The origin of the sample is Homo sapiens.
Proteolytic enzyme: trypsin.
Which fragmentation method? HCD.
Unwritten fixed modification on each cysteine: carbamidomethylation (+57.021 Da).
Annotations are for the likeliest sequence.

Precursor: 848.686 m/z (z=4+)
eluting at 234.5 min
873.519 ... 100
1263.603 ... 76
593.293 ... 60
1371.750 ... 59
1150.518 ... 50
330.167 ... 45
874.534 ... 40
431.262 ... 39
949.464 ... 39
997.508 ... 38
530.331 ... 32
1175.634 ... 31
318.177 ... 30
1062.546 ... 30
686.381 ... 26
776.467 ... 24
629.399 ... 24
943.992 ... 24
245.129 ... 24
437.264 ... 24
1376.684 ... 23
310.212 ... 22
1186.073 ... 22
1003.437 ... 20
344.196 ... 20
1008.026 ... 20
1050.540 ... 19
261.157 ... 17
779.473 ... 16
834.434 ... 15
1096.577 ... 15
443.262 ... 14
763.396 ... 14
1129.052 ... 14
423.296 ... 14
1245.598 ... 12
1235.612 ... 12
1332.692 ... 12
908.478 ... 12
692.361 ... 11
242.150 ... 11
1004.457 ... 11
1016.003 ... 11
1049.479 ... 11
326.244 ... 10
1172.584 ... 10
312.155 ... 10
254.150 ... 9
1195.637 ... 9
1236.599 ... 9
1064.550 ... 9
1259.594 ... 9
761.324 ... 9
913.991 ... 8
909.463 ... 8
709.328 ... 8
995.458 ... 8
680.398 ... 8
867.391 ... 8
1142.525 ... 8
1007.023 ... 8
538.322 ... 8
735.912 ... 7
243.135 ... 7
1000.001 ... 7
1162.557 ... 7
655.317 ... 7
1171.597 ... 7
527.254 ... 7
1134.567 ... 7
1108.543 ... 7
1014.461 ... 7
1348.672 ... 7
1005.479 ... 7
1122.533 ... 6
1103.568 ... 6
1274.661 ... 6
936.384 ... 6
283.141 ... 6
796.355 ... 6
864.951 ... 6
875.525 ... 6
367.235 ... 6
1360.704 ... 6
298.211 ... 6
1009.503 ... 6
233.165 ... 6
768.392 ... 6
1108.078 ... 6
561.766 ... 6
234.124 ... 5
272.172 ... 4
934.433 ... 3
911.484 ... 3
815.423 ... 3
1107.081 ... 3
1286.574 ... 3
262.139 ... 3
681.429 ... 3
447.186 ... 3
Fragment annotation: 261.16 is y2 +NK, 318.18 is y3 +G, 431.26 is y4 +L, 530.33 is y5 +V, 629.40 is y6 +V, 776.47 is y7 +F, 873.52 is y8 +P, 437.26 is y8^2+, 864.95 is y15^2+, 908.48 is y16^2+ +S, 943.99 is y17^2+ +A, 1008.03 is y18^2+ +Q, 330.17 is b3 +TLD, 1003.44 is b8, 1150.52 is b9 +F, 1263.60 is b10 +L, 1376.68 is b11 +I, 1016.00 is b17^2+, 1129.05 is b19^2+ +PE, 1186.07 is b20^2+ +N, 1259.59 is b21^2+ +F, 312.16 is b3-18, 1245.60 is b10-18, 1235.61 is a10, 242.15 is int. IQ, 245.13 is int. FP, 344.20 is int. PFV, 443.26 is int. PFVV, 709.33 is int. PRDPEN
Best candidate: TLDSWRDEFLIQASPRDPENFPFVVLGNK picked at isotope +1
Posterior probability: 90%
Share of listed intensity explained: 47%
Source protein: Ras-related protein Rab-7a (RAB7A, P51149)
Position in protein: 98-126
Observed mass: 3390.715 Da (M+1 peak)